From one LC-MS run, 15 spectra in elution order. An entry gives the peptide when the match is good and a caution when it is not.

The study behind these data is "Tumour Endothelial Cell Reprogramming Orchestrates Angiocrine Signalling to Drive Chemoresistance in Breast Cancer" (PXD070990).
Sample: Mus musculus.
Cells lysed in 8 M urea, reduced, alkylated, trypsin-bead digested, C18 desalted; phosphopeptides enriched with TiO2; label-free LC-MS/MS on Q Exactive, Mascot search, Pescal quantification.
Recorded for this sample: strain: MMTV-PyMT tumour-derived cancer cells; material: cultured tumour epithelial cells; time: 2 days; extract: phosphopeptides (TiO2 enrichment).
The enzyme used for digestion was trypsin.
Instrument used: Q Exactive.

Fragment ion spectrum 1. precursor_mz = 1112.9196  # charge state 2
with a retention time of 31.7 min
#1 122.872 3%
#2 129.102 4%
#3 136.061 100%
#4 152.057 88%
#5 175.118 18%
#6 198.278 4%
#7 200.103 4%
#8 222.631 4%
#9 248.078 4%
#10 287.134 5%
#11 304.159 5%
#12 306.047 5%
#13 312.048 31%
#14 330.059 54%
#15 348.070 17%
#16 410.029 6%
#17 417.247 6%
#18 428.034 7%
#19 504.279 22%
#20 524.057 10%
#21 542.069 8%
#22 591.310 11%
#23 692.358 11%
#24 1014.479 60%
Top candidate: AQSNGSGNGSDS[Phospho]EM[Oxidation]DTSSLER, 0.45; alternatively AQSNGSGNGS[Phospho]DSEM[Oxidation]DTSSLER, 0.30; alternatively AQSNGS[Phospho]GNGSDSEM[Oxidation]DTSSLER, 0.10; alternatively anything else, 0.15
These differ only in where the modification sits.
Source protein: Rho GTPase-activating protein 35 (Arhgap35, Q91YM2); Species: Mus musculus; Measured neutral mass: 2223.825 Da
Fragment matches (best match): y_1 175.118, b_2 200.103, b_3 287.134, y_2 304.159, y_3 417.247, y_4 504.279, y_5 591.310, y_6 692.358

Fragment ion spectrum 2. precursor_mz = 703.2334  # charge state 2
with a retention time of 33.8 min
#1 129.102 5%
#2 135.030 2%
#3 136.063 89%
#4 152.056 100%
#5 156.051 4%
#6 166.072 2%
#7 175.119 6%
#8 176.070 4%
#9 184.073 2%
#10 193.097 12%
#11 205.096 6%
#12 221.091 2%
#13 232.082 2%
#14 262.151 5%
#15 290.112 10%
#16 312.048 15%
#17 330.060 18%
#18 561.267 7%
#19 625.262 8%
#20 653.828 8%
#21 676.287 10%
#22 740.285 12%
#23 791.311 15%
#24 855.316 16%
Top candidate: GYS[Phospho]YDDSM[Oxidation]ESR, 0.80; alternatively GYSY[Phospho]DDSM[Oxidation]ESR, 0.20
These differ only in where the modification sits.
Measured neutral mass: 1404.452 Da
Fragment matches (best match): y_1 175.119, a_2 193.097, b_2 221.091, y_2 262.151, b_3-H3PO4 290.112, y_5 625.262, y_6-CH4SO 676.287, y_6 740.285, y_7-CH4SO 791.311, y_7 855.316

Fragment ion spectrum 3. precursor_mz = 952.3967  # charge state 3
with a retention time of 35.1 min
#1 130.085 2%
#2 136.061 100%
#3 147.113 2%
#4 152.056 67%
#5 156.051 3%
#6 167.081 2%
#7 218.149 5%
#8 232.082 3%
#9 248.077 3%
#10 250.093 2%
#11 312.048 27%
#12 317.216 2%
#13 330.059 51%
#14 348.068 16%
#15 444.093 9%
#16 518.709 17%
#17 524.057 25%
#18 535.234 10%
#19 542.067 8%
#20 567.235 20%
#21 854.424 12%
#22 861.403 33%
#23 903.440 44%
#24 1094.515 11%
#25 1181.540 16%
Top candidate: GM[Oxidation]HM[Oxidation]HQVGGS[Phospho]PPASSTSSC[Carbamidomethyl]SLTNDVAK, 0.90
Elemental formula: C110H180N35O46PS3; Source protein: Regulatory-associated protein of mTOR (Rptor, Q8K4Q0); Species: Mus musculus; Measured neutral mass: 2854.168 Da
Fragment matches: y_1-NH3 130.085, y_1 147.113, y_2 218.149, y_3 317.216, b_10-H3PO4²⁺ 518.709, b_11-H3PO4²⁺ 567.235, y_17²⁺ 861.403, y_10 1094.515, y_11 1181.540

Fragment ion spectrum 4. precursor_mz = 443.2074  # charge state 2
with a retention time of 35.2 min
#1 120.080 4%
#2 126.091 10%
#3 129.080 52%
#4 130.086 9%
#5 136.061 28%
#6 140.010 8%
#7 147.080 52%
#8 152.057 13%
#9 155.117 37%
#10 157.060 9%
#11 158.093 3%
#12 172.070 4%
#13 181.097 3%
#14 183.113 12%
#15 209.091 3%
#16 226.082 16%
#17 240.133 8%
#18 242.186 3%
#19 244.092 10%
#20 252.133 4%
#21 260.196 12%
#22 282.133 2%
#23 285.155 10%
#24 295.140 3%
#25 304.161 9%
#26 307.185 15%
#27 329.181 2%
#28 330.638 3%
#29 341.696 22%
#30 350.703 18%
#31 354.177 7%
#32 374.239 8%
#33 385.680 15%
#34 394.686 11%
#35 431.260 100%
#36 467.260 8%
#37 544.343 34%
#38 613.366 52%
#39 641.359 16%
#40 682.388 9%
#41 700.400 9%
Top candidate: SSS[Phospho]LGNLK, 0.95; alternatively SS[Phospho]SLGNLK, 0.05
These differ only in where the modification sits.
Elemental formula: C33H61N10O16P; Source protein: Liprin-beta-1 (Ppfibp1, Q8C8U0); Species: Mus musculus; Measured neutral mass: 884.400 Da
Fragment matches (best match): y_1-NH3 130.086, b_2-H2O 157.060, int GN 172.070, y_2-H2O 242.186, b_3-H3PO4 244.092, y_2 260.196, int LGN 285.155, y_6-H3PO4²⁺ 307.185, y_7-H3PO4²⁺ 350.703, y_3 374.239, y_4 431.260, y_5 544.343, y_6-H3PO4 613.366, y_7-H3PO4 700.400

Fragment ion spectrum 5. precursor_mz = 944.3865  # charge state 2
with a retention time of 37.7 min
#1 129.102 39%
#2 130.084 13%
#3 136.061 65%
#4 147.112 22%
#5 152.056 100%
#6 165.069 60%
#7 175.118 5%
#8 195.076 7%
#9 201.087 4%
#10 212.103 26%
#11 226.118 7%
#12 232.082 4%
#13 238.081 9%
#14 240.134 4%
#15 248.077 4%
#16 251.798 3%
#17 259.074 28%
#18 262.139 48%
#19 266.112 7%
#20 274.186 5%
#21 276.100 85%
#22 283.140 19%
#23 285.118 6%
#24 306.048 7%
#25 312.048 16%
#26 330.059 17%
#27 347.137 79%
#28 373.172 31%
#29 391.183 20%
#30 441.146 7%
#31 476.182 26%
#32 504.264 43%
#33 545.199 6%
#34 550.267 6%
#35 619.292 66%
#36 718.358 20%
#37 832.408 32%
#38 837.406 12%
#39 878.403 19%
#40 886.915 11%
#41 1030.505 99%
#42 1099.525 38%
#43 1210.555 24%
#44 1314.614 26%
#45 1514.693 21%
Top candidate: M[Oxidation]QAESQS[Phospho]PTNVDLEDK, 0.98
Elemental formula: C72H119N20O35PS; Source protein: 182 kDa tankyrase-1-binding protein (Tnks1bp1, P58871); Species: Mus musculus; Measured neutral mass: 1886.758 Da
Fragment matches: y_1-H2O 129.102, y_1-NH3 130.084, y_1 147.112, int AE 201.087, b_2-CH4SO 212.103, b_2-NH3 259.074, y_2 262.139, b_2 276.100, b_3-CH4SO 283.140, b_3 347.137, y_3-H2O 373.172, y_3 391.183, b_4 476.182, y_4 504.264, b_5-H2O 545.199, y_10-H3PO4²⁺ 550.267, y_5 619.292, y_6 718.358, y_7 832.408, y_9 1030.505, y_10-H3PO4 1099.525, y_12-H3PO4 1314.614, y_14-H3PO4 1514.693

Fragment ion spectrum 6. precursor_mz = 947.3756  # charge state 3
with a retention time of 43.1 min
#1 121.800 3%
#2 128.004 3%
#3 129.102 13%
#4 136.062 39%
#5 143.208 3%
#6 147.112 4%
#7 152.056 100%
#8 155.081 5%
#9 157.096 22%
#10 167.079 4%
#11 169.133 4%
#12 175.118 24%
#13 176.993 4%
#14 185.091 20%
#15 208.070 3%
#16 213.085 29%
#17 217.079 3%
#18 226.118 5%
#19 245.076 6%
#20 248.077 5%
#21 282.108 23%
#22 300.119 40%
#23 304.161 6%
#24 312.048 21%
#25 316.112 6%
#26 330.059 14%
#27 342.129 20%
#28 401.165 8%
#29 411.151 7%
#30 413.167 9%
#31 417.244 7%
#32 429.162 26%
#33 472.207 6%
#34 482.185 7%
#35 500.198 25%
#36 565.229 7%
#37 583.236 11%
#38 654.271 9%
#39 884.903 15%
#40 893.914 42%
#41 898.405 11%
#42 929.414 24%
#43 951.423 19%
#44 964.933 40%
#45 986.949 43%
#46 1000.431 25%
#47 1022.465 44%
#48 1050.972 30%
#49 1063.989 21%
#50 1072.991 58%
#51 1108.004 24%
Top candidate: SPDEATAADQES[Phospho]EDDLSAS[Phospho]RTSLER, 0.15; alternatively SPDEATAADQESEDDLS[Phospho]AS[Phospho]RTSLER, 0.15; alternatively SPDEATAADQESEDDLSAS[Phospho]RTS[Phospho]LER, 0.10; alternatively SPDEATAADQES[Phospho]EDDLS[Phospho]ASRTSLER, 0.10; alternatively anything else, 0.50
These differ only in where the modification sits.
Measured neutral mass: 2839.105 Da
Fragment matches (best match): a_2 157.096, b_2-H2O 167.079, y_1 175.118, b_2 185.091, b_3-H2O 282.108, b_3 300.119, y_2 304.161, int DEA 316.112, int PDE 342.129, a_4 401.165, b_4-H2O 411.151, int PDEA 413.167, y_3 417.244, b_4 429.162, b_5-H2O 482.185, b_5 500.198, b_6-H2O 583.236, b_7-H2O 654.271

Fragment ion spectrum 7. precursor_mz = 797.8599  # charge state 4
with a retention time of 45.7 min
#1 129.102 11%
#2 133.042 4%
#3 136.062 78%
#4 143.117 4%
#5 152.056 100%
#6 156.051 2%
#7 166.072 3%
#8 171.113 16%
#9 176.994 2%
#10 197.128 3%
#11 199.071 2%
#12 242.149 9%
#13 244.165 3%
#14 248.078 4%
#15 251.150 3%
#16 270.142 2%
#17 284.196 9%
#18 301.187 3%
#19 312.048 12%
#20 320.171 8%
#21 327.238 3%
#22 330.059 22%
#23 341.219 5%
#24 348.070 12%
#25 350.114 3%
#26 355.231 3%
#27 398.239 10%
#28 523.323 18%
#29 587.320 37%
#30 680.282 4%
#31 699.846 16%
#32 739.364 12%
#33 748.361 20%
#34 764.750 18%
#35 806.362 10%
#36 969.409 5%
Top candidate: LGLAVIHGEAQC[Carbamidomethyl]TELDM[Oxidation]DDGRHS[Phospho]PPM[Oxidation]VK, 0.55; alternatively anything else, 0.45
Measured neutral mass: 3187.410 Da
Fragment matches: y_1-H2O 129.102, C(cam) immonium 133.042, a_2 143.117, b_2 171.113, b_3 284.196, a_4 327.238, b_4 355.231, y_5-CH4SO 523.323, y_5 587.320, y_14-H3PO4²⁺ 806.362

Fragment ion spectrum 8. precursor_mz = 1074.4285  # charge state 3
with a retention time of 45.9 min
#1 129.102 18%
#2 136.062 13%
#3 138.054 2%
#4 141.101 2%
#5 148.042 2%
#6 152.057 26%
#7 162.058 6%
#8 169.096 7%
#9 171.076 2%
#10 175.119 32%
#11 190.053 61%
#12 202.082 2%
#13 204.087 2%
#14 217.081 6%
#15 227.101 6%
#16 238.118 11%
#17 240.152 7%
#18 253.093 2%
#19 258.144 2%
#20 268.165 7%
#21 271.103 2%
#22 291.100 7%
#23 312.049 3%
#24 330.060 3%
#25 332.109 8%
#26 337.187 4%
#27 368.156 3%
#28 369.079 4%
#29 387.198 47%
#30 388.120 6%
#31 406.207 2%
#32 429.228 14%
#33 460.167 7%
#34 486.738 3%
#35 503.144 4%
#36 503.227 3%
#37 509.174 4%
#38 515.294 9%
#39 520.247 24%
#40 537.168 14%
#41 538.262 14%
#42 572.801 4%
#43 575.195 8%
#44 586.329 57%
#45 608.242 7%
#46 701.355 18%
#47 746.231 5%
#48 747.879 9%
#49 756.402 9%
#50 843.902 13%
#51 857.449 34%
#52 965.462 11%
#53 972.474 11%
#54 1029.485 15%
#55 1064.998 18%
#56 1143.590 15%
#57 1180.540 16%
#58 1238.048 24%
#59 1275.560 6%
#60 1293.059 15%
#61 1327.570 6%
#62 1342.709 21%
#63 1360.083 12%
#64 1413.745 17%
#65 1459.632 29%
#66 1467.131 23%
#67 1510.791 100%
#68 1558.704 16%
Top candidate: [Acetyl]-M[Oxidation]TDDQDC[Carbamidomethyl]AAELEKVDS[Phospho]SSEDGVDAKPDR, 0.80; alternatively [Acetyl]-M[Oxidation]TDDQDC[Carbamidomethyl]AAELEKVDSSS[Phospho]EDGVDAKPDR, 0.10; alternatively [Acetyl]-M[Oxidation]TDDQDC[Carbamidomethyl]AAELEKVDSS[Phospho]SEDGVDAKPDR, 0.10
These differ only in where the modification sits.
Source protein: Caspase-7 (Casp7, P97864); Species: Mus musculus; Measured neutral mass: 3220.264 Da
Fragment matches (best match): a_1 162.058, y_1 175.119, b_1 190.053, int TD 217.081, b_2-CH4SO 227.101, int EK 258.144, b_2 291.100, int TDD 332.109, y_3 387.198, b_3-H2O 388.120, y_8²⁺ 429.228, int TDDQ 460.167, y_9²⁺ 486.738, b_4-H2O 503.144, y_4 515.294, y_5 586.329, y_6 701.355, b_6-H2O 746.231, y_16-H3PO4²⁺ 843.902, y_8 857.449, y_9 972.474, y_19-H3PO4²⁺ 1029.485, y_20-H3PO4²⁺ 1064.998, y_22-H3PO4²⁺ 1180.540, y_23-H3PO4²⁺ 1238.048, y_14-H3PO4 1459.632, y_15-H3PO4 1558.704

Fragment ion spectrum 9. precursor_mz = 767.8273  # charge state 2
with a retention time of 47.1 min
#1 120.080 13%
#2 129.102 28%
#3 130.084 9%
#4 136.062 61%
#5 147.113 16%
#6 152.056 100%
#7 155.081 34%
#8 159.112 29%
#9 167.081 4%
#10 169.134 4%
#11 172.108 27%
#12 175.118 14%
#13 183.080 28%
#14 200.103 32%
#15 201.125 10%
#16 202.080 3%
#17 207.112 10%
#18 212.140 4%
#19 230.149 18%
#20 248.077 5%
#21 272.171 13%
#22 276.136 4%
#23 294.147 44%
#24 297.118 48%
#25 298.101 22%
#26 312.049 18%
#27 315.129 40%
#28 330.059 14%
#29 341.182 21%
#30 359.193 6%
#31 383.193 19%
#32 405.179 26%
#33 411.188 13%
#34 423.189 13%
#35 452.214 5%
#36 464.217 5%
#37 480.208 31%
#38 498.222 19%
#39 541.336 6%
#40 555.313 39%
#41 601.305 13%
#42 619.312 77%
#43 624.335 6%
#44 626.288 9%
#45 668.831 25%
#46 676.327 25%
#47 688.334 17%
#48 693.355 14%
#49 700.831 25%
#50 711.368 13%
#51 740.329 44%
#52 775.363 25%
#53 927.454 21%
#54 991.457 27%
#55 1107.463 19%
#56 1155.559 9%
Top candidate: QADLSFSS[Phospho]PVEM[Oxidation]K, 0.90; alternatively QADLSFS[Phospho]SPVEM[Oxidation]K, 0.05
These differ only in where the modification sits.
Elemental formula: C62H100N15O26PS; Source protein: Heterogeneous nuclear ribonucleoproteins C1/C2 (Hnrnpc, Q9Z204); Species: Mus musculus; Measured neutral mass: 1533.640 Da
Fragment matches (best match): F immonium 120.080, y_1-H2O 129.102, y_1-NH3 130.084, y_1 147.113, a_2 172.108, b_2-NH3 183.080, b_2 200.103, int LS 201.125, y_2-CH4SO 230.149, y_2-H2O 276.136, y_2 294.147, b_3-H2O 297.118, b_3-NH3 298.101, b_3 315.129, y_3-CH4SO 359.193, y_3-H2O 405.179, b_4-NH3 411.188, y_3 423.189, b_5-NH3 498.222, y_5-CH4SO 555.313, y_5-H2O 601.305, y_5 619.312, y_6-H3PO4 688.334, y_7-H3PO4 775.363

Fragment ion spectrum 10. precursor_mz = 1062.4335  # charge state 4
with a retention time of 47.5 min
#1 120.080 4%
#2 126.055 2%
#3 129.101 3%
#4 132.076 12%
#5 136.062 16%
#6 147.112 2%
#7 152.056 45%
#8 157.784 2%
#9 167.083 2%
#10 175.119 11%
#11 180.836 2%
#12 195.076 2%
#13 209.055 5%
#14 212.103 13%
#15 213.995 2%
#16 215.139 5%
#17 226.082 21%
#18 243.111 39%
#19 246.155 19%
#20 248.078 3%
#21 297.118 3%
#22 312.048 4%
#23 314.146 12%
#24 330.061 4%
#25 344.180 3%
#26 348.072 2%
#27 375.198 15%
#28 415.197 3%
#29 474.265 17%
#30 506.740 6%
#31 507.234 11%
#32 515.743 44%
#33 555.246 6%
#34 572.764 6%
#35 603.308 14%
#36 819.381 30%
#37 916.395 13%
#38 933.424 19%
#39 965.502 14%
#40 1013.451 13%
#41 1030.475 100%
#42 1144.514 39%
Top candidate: NQATSASS[Phospho]EKDNDDDQS[Phospho]DKGTYTIELENPNSEEVEAR, 0.10; alternatively NQATS[Phospho]ASSEKDNDDDQS[Phospho]DKGTYTIELENPNSEEVEAR, 0.05; alternatively NQATS[Phospho]ASS[Phospho]EKDNDDDQSDKGTYTIELENPNSEEVEAR, 0.05; alternatively NQATSAS[Phospho]SEKDNDDDQS[Phospho]DKGTYTIELENPNSEEVEAR, 0.05; alternatively anything else, 0.75
These differ only in where the modification sits.
Measured neutral mass: 4245.705 Da
Fragment matches (best match): y_1 175.119, int NP 212.103, int TI 215.139, b_2-NH3 226.082, b_2 243.111, y_2 246.155, b_3-NH3 297.118, b_3 314.146, int TIE 344.180, y_3 375.198, b_4 415.197, y_4 474.265, y_9-H2O²⁺ 506.740, y_9-NH3²⁺ 507.234, y_9²⁺ 515.743, b_6-H2O 555.246, y_10²⁺ 572.764, y_5 603.308, y_7 819.381, y_8-NH3 916.395, y_8 933.424, y_9-NH3 1013.451, y_9 1030.475, y_10 1144.514

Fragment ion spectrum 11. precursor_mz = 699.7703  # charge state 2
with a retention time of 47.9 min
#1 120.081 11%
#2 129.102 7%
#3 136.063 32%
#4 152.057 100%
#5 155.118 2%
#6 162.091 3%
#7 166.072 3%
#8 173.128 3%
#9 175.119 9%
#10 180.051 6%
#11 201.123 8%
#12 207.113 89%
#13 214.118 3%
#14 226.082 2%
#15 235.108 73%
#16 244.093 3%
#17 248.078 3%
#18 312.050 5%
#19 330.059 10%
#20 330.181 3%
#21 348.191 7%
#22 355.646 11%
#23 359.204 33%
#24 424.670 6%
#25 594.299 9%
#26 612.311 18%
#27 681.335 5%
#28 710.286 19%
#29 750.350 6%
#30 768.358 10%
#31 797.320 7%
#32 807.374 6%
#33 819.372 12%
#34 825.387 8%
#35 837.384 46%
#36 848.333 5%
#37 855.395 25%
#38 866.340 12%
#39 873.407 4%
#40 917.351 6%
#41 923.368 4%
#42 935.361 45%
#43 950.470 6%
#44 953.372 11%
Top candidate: SFIS[Phospho]SSPSS[Phospho]PSR, 0.55; alternatively SFISS[Phospho]SPSS[Phospho]PSR, 0.30; alternatively SFIS[Phospho]SSPS[Phospho]SPSR, 0.10
These differ only in where the modification sits.
Source protein: Sorbin and SH3 domain-containing protein 2 (Sorbs2, Q3UTJ2); Species: Mus musculus; Measured neutral mass: 1397.526 Da
Fragment matches (best match): F immonium 120.081, y_1 175.119, a_2 207.113, b_2 235.108, b_3-H2O 330.181, b_3 348.191, y_6²⁺ 355.646, y_3 359.204, y_6-H3PO4 612.311, y_6 710.286, y_7 797.320, y_8-H2O 866.340, y_9-H3PO4 953.372

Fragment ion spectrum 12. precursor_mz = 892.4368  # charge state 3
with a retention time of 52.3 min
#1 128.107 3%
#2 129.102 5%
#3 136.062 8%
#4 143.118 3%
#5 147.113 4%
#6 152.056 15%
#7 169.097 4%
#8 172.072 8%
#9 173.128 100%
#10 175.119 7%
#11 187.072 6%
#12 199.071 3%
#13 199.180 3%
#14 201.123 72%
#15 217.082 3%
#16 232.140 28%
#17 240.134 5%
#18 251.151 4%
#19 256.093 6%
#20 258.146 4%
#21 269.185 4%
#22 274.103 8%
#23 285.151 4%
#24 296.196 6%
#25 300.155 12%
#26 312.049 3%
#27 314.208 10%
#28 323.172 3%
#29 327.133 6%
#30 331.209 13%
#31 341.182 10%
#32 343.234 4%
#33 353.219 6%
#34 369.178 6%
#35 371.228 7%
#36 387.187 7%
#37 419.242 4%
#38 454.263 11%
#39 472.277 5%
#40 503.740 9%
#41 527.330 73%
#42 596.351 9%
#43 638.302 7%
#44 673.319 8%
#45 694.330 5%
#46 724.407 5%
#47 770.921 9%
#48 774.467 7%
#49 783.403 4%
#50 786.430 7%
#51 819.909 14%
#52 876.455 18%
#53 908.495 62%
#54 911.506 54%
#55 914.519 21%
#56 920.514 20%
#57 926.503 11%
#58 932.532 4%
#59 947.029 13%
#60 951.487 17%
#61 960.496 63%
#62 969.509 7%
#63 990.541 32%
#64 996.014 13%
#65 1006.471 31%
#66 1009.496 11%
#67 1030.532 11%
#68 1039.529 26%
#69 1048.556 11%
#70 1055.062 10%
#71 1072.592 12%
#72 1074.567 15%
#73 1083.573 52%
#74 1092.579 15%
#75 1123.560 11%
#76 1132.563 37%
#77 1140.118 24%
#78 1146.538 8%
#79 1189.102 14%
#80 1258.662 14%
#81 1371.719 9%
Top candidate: SLLGESAPALHLNKGT[Phospho]PSQS[Phospho]PVVGR, 0.99
Elemental formula: C109H185N33O41P2; Source protein: Arf-GAP domain and FG repeat-containing protein 1 (Agfg1, Q8K2K6); Species: Mus musculus; Measured neutral mass: 2674.289 Da
Fragment matches: int AP 169.097, a_2 173.128, y_1 175.119, int GE 187.072, int ES-H2O 199.071, b_2 201.123, int ES 217.082, y_2 232.140, int APA 240.134, int LH 251.151, int GES-H2O 256.093, int GES 274.103, b_3-H2O 296.196, int LGE 300.155, b_3 314.208, y_3 331.209, a_4 343.234, b_4-H2O 353.219, b_4 371.228, int LGES 387.187, int PALH 419.242, y_9²⁺ 503.740, y_5 527.330, y_6-H3PO4 596.351, y_6 694.330, y_7-H3PO4 724.407, b_16-H3PO4²⁺ 786.430, y_15-H3PO4²⁺ 819.909, y_16-H3PO4²⁺ 876.455, y_9-H3PO4 908.495, y_18-H3PO4²⁺ 960.496, y_19-H3PO4²⁺ 996.014, y_9 1006.471, y_20-H3PO4²⁺ 1039.529, y_22-H3PO4²⁺ 1132.563, y_11-H3PO4 1146.538, y_23-H3PO4²⁺ 1189.102

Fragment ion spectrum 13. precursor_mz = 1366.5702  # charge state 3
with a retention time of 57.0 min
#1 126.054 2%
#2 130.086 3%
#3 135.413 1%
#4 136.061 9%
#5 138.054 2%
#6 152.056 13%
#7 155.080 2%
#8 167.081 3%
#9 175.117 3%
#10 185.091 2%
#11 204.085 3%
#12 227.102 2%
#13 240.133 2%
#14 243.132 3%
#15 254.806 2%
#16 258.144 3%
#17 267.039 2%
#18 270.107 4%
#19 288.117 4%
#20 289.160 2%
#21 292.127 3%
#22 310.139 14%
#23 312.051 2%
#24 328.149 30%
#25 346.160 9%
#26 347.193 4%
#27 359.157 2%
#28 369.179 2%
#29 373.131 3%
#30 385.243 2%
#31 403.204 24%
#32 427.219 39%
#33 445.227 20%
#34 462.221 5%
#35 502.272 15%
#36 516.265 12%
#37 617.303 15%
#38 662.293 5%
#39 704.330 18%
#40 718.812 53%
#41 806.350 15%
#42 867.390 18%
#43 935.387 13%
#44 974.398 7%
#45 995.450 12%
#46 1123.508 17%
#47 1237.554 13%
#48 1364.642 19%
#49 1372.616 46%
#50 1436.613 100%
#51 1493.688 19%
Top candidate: LEDQMQEDREEGSFTEGLS[Phospho]EASLPSGLM[Oxidation]EGSAEDAEK, 0.20; alternatively LEDQMQEDREEGS[Phospho]FTEGLSEASLPSGLM[Oxidation]EGSAEDAEK, 0.15; alternatively LEDQMQEDREEGSFTEGLSEAS[Phospho]LPSGLM[Oxidation]EGSAEDAEK, 0.10; alternatively LEDQMQEDREEGSFT[Phospho]EGLSEASLPSGLM[Oxidation]EGSAEDAEK, 0.10; alternatively anything else, 0.45
These differ only in where the modification sits.
Measured neutral mass: 4096.689 Da
Fragment matches (best match): y_1-NH3 130.086, b_2 243.132, y_2-H2O 258.144, int TEG-H2O 270.107, int TEG 288.117, int GSF 292.127, y_3 347.193, int EDQ 373.131, y_4 462.221, y_6 662.293, y_14²⁺ 718.812, y_8 806.350, y_9 935.387, y_14-CH4SO 1372.616, y_14 1436.613

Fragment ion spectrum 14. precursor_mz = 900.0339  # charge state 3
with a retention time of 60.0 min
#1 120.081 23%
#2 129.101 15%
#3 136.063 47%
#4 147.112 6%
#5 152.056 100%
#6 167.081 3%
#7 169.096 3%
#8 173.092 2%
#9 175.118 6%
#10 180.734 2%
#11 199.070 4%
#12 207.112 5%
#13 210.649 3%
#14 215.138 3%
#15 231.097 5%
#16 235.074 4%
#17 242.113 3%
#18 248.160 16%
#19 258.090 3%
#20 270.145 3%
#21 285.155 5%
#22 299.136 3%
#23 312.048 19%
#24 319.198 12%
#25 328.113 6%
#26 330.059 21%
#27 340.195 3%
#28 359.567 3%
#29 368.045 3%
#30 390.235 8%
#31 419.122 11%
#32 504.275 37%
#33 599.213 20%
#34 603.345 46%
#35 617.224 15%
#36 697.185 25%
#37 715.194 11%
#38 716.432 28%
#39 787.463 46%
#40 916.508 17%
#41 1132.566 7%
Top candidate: M[Oxidation]SDS[Phospho]PTPC[Carbamidomethyl]SGSSFEDTEALVNAATK, 0.95
Elemental formula: C106H169N28O48PS2; Source protein: Transforming acidic coiled-coil-containing protein 2 (Tacc2, Q9JJG0); Species: Mus musculus; Measured neutral mass: 2697.080 Da
Fragment matches: F immonium 120.081, y_1-H2O 129.101, y_1 147.112, int AT 173.092, int TE 231.097, b_2 235.074, y_2 248.160, int PC[Carbamidomethyl] 258.090, int VNA 285.155, y_3 319.198, y_4 390.235, b_4-H3PO4 419.122, y_5 504.275, y_6 603.345, b_6-H3PO4 617.224, b_6-H2O 697.185, b_6 715.194, y_7 716.432, y_8 787.463, y_9 916.508, y_11 1132.566

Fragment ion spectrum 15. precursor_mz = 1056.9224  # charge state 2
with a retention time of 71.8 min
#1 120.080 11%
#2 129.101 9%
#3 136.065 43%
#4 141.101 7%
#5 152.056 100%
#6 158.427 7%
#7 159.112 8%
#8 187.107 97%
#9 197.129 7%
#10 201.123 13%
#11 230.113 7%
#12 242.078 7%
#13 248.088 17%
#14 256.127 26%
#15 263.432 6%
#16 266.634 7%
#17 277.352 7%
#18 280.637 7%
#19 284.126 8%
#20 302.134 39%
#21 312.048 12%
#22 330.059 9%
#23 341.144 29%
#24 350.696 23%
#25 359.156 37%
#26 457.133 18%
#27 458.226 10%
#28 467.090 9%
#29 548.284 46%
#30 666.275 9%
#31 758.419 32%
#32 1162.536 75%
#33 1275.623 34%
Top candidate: DLYRPLSSDDLDS[Phospho]VGDS[Phospho]V, 0.90
Elemental formula: C82H131N21O40P2; Source protein: Isoform 2 of Serine/threonine-protein kinase DCLK1 (Dclk1, Q9JLM8-2); Species: Mus musculus; Measured neutral mass: 2111.830 Da
Fragment matches: y_2-H3PO4 187.107, a_2 201.123, y_3-H3PO4 302.134, y_4-H3PO4 359.156, y_4 457.133, y_5-H3PO4 458.226, b_4 548.284, b_6 758.419, b_10 1162.536, b_11 1275.623